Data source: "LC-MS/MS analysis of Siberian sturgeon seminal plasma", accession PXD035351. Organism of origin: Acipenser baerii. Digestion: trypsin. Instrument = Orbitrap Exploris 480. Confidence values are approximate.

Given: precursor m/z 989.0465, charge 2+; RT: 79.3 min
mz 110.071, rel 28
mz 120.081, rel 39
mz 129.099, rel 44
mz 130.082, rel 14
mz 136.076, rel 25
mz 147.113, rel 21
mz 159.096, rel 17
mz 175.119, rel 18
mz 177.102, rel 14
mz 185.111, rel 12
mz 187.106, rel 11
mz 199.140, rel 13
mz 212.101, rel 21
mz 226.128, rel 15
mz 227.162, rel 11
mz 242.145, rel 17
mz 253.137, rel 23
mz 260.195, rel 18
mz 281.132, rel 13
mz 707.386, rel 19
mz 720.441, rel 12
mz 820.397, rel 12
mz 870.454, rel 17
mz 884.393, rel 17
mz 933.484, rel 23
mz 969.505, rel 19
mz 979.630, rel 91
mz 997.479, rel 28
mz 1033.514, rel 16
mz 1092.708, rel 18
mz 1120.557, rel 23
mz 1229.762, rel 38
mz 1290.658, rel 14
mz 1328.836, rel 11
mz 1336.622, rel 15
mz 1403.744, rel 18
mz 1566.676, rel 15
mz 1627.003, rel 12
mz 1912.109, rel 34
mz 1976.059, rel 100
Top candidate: M(ox)SN(deam)GQLVHLPPVILAELK as its M+1 isotope
Match confidence: 80%
Marked peaks:
mz 110.071, rel 28, annotation immonium H
mz 120.081, rel 39, annotation unassigned
mz 129.099, rel 44, annotation unassigned
mz 130.082, rel 14, annotation unassigned
mz 136.076, rel 25, annotation unassigned
mz 147.113, rel 21, annotation y1
mz 159.096, rel 17, annotation unassigned
mz 175.119, rel 18, annotation unassigned
mz 177.102, rel 14, annotation unassigned
mz 185.111, rel 12, annotation unassigned
mz 187.106, rel 11, annotation unassigned
mz 199.140, rel 13, annotation unassigned
mz 212.101, rel 21, annotation unassigned
mz 226.128, rel 15, annotation unassigned
mz 227.162, rel 11, annotation unassigned
mz 242.145, rel 17, annotation unassigned
mz 253.137, rel 23, annotation unassigned
mz 260.195, rel 18, annotation y2
mz 281.132, rel 13, annotation unassigned
mz 707.386, rel 19, annotation unassigned
mz 720.441, rel 12, annotation unassigned
mz 820.397, rel 12, annotation b8-CH4SO
mz 870.454, rel 17, annotation unassigned
mz 884.393, rel 17, annotation b8
mz 933.484, rel 23, annotation b9-CH4SO
mz 969.505, rel 19, annotation unassigned
mz 979.630, rel 91, annotation y9
mz 997.479, rel 28, annotation b9
mz 1033.514, rel 16, annotation unassigned
mz 1092.708, rel 18, annotation y10
mz 1120.557, rel 23, annotation unassigned
mz 1229.762, rel 38, annotation y11
mz 1290.658, rel 14, annotation b12
mz 1328.836, rel 11, annotation y12
mz 1336.622, rel 15, annotation unassigned
mz 1403.744, rel 18, annotation b13
mz 1566.676, rel 15, annotation unassigned
mz 1627.003, rel 12, annotation y15
mz 1912.109, rel 34, annotation unassigned
mz 1976.059, rel 100, annotation unassigned